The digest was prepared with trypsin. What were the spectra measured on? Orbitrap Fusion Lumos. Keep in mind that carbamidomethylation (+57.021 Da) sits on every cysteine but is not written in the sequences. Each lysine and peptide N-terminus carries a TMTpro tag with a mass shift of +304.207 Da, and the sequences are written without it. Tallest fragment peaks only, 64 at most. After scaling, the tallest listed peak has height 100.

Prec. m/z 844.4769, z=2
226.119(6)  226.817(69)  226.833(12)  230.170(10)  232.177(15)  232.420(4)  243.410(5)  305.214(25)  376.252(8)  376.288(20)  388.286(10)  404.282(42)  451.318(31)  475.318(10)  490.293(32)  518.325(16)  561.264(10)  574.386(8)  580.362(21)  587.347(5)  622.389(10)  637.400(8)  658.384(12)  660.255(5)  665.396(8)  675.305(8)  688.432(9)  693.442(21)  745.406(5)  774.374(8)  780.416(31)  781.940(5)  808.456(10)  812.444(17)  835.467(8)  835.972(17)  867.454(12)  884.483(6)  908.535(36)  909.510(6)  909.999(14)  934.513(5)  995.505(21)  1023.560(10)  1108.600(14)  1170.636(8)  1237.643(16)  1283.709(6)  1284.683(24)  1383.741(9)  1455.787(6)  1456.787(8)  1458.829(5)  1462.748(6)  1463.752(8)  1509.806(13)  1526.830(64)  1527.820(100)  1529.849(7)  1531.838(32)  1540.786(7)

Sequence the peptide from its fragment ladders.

Precursor m/z 844.4769, charge 2+, neutral mass 1686.939 Da.

With water plus a proton (19.018) as the starting point, the y ladder from the C-terminus reads:
y1 451.318: +432.300 = K(+304.21)
y2 580.362: +129.044 = E
y3 693.442: +113.080 = L/I
y5 908.535: +215.093 = a gap that may be N + T, or Q + S (this step gives no order)
y6 1023.560: +115.025 = D
y7 1170.636: +147.076 = F
y8 1284.683: +114.047 = N
MH+ minus the last y ion: 403.26 = V with the terminal +304.21

The b series goes from the N-terminus, and its starting value is a proton (1.007):
b1 404.282: +403.275 = V with the terminal +304.21
b2 518.325: +114.043 = N
b3 665.396: +147.071 = F
b4 780.416: +115.020 = D
b5 867.454: +87.038 = S
b6 995.505: +128.051 = Q
b7 1108.600: +113.095 = L/I
b8 1237.643: +129.043 = E
Remaining mass between the last b ion and MH+ - H2O: 432.29 = K(+304.21)

Match: VNFDSQLEK, calculated mass 1686.944 Da. The steps do not tell L from I, so the letters chosen there are not shown by the ladders.

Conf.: 99%
Assigned peaks: 451.318 -> y1, 580.362 -> y2, 693.442 -> y3, 908.535 -> y5, 1023.560 -> y6, 1170.636 -> y7, 1284.683 -> y8, 404.282 -> b1, 518.325 -> b2, 665.396 -> b3, 780.416 -> b4, 867.454 -> b5, 995.505 -> b6, 1108.600 -> b7, 1237.643 -> b8, 376.288 -> a1, 637.400 -> a3, 835.467 -> precursor-H2O²⁺, 835.972 -> precursor-NH3²⁺, 305.214 -> intact tag